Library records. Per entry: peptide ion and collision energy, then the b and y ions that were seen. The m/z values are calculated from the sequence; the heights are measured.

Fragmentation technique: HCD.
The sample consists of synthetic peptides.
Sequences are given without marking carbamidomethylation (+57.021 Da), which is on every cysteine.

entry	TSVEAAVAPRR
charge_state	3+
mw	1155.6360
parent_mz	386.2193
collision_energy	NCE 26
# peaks
175.12, int 44 y1
189.09, int 151 b2
214.64, int 3 y3++
250.16, int 24 y4++
288.16, int 3 b3
299.69, int 16 y5++
335.21, int 68 y6++
370.73, int 345 y7++
428.27, int 30 y3
435.25, int 740 y8++
484.79, int 999 y9++
499.31, int 39 y4
528.30, int 542 y10++
598.38, int 19 y5
669.42, int 17 y6
740.45, int 18 y7
869.50, int 7 y8

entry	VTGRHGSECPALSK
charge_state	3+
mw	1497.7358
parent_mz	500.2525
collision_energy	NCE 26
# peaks
147.11, int 44 y1
201.12, int 84 b2
234.14, int 98 y2
258.16, int 16 y5++
276.16, int 24 b5++
304.67, int 27 b6++
338.18, int 16 y6++
347.23, int 33 y3
348.18, int 50 b7++
412.70, int 70 b8++
414.25, int 15 b4
418.27, int 5 y4
446.22, int 4 y8++
474.73, int 12 y9++
492.72, int 166 b9++
515.32, int 149 y5
541.25, int 16 b10++
543.26, int 19 y10++
551.30, int 41 b5
576.76, int 150 b11++
608.33, int 6 b6
633.31, int 90 b12++
649.82, int 693 y12++
675.35, int 76 y6
676.82, int 58 b13++
695.36, int 9 b7
700.34, int 999 y13++
804.39, int 33 y7
824.40, int 17 b8
891.42, int 23 y8
948.45, int 22 y9
984.43, int 17 b9
1085.50, int 5 y10

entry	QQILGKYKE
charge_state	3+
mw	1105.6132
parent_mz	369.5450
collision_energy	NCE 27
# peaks
148.06, int 254 y1
257.12, int 44 b2
276.16, int 218 y2
284.16, int 45 y4++
312.67, int 637 y5++
369.21, int 999 y6++
370.21, int 127 b3
425.76, int 159 y7++
439.22, int 320 y3
480.29, int 136 b8++
489.78, int 23 y8++
567.31, int 100 y4
624.34, int 681 y5
737.42, int 227 y6

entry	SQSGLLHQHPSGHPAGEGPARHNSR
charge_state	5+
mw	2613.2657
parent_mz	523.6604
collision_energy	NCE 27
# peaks
216.10, int 872 b2
303.13, int 77 b3
416.88, int 999 y12+++
447.74, int 186 y8++
513.25, int 382 y4
540.77, int 259 y10++
542.93, int 710 y16+++
576.29, int 474 y11++
624.81, int 674 y12++
625.63, int 175 b19+++
631.31, int 107 y18+++
676.99, int 267 y19+++
683.83, int 191 b13++
714.69, int 112 y20+++
813.90, int 109 y16++

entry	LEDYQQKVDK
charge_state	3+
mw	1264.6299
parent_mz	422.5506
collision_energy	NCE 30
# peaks
147.11, int 677 y1
243.13, int 422 b2
262.14, int 980 y2
358.16, int 137 b3
361.21, int 591 y3
373.21, int 98 y6++
454.75, int 981 y7++
489.30, int 513 y4
512.26, int 999 y8++
576.78, int 614 y9++
617.36, int 713 y5
745.42, int 571 y6
908.48, int 270 y7
1023.51, int 77 y8

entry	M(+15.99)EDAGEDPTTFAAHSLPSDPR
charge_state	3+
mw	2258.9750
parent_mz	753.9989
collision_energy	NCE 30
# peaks
175.12, int 44 y1
272.17, int 999 y2
277.09, int 92 b2
392.11, int 123 b3
454.73, int 6 y8++
463.15, int 52 b4
490.25, int 11 y9++
520.17, int 10 b5
571.28, int 54 y5
599.30, int 8 y11++
649.21, int 14 b6
684.37, int 17 y6
748.88, int 52 y14++
764.24, int 22 b7
771.40, int 31 y7
806.39, int 18 y15++
870.91, int 9 y16++
899.42, int 36 y17++
908.46, int 41 y8
934.94, int 15 y18++
979.50, int 23 y9
992.46, int 28 y19++
1050.53, int 18 y10
1197.60, int 10 y11
1298.65, int 10 y12

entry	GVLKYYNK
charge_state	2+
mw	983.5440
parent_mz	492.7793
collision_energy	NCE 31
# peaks
147.11, int 320 y1
157.10, int 500 b2
261.16, int 302 y2
270.18, int 147 b3
358.19, int 181 y5++
398.28, int 52 b4
414.73, int 650 y6++
424.22, int 304 y3
464.27, int 82 y7++
561.34, int 188 b5
587.28, int 999 y4
715.38, int 805 y5
724.40, int 170 b6
828.46, int 902 y6
838.45, int 106 b7

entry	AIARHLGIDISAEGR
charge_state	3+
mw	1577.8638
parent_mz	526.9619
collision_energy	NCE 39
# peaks
175.12, int 165 y1
185.13, int 104 b2
232.14, int 488 y2
256.17, int 15 b3
275.17, int 128 b5++
331.71, int 91 b6++
360.22, int 333 b7++
361.18, int 127 y3
412.27, int 331 b4
416.76, int 32 b8++
432.22, int 254 y4
474.27, int 366 b9++
519.25, int 999 y5
530.82, int 4 b10++
549.33, int 643 b5
574.33, int 5 b11++
584.31, int 19 y11++
632.34, int 529 y6
662.41, int 73 b6
697.88, int 218 y13++
719.43, int 389 b7
747.36, int 496 y7
754.42, int 31 y14++
832.52, int 35 b8
860.45, int 58 y8
917.47, int 205 y9
947.54, int 222 b9
1030.55, int 37 y10
1167.61, int 26 y11

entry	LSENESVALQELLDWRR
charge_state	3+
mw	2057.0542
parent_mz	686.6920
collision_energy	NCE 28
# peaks
175.12, int 115 y1
201.12, int 245 b2
259.15, int 35 y3++
330.17, int 19 b3
444.21, int 65 b4
517.30, int 128 y3
558.30, int 23 y8++
573.25, int 81 b5
614.84, int 91 y9++
650.36, int 458 y10++
699.90, int 314 y11++
743.41, int 781 y12++
807.93, int 387 y13++
864.96, int 761 y14++
929.48, int 780 y15++
943.47, int 77 b9
972.99, int 999 y16++

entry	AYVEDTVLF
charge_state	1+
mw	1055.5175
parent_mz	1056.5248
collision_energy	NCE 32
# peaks
235.11, int 999 b2
279.17, int 189 y2
334.18, int 928 b3
463.22, int 448 b4
578.25, int 350 b5
679.29, int 814 b6
778.36, int 130 b7